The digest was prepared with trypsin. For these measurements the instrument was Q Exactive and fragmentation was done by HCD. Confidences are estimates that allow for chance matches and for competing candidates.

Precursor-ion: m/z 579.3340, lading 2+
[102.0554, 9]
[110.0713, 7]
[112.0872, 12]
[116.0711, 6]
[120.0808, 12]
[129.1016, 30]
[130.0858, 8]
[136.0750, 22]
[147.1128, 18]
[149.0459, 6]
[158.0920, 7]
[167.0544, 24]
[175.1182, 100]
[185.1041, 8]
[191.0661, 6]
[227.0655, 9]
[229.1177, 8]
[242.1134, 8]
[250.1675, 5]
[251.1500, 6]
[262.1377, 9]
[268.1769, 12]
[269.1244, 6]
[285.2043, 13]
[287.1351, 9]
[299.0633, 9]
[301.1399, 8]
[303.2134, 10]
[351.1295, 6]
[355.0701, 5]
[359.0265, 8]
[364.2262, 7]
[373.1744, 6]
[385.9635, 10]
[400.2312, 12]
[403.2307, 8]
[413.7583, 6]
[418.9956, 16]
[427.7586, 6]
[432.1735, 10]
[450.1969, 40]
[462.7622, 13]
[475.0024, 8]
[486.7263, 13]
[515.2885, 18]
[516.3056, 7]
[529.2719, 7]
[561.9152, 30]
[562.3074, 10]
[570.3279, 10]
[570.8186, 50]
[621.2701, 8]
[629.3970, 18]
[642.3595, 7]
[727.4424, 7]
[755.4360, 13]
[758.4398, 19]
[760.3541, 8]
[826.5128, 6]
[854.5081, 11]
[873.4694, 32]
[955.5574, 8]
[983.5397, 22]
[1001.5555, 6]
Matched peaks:
175.1182,y1
403.2307,y3
516.3056,y4
873.4694,y7
515.2885,y8++
285.2043,b2
642.3595,b5
755.4360,b6
854.5081,b7
427.7586,b7++
983.5397,b8
158.0920,y1-NH3
287.1351,y2-NH3
268.1769,b2-NH3
727.4424,a6
826.5128,a7
955.5574,a8
570.3279,parent-H2O++
570.8186,parent-NH3++
102.0554,imm. E
112.0872,imm. R-NH3
First choice: KRLDELVER (probable); KRDLELVER (unlikely)
Mods: none
Bond coverage: 6 of 8
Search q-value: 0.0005
Neutral mass: 1156.653 Da
Residues the ladder does not order: L3-E5